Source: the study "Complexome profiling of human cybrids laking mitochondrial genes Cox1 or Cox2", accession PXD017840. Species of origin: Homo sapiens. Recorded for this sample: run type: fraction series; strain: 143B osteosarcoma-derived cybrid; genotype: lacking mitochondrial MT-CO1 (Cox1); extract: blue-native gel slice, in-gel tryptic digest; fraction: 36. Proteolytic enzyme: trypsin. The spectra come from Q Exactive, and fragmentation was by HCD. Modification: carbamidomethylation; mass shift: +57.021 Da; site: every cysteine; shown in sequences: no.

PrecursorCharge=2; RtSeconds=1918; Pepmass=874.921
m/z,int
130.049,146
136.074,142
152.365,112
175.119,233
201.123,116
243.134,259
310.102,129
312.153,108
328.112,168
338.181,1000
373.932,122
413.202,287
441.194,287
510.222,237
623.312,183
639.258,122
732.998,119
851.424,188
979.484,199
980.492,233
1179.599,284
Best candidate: [Gln->pyro-Glu]-QSELESIQEVLGDYR
Estimated confidence: confident
Not ruled out: nothing close
Chemical formula: C75H117N19O29
Monoisotopic mass: 1747.8265 Da
Bond coverage: 9 of 14
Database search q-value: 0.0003
Order taken from the database: Q1-E3, S6-I7, E9-V10, G12-D13
Identified fragments: imm Y (136.07) | y1 (175.12) | SI internal (201.12) | EL internal (243.13) | b3-H2O (310.10) | b3 (328.11) | y2 (338.18) | a4 (413.20) | b4 (441.19) | y4 (510.22) | y5 (623.31) | b6-H2O (639.26) | y7 (851.42) | y8 (979.48) | y8 iso1 (980.49) | y10 (1179.60)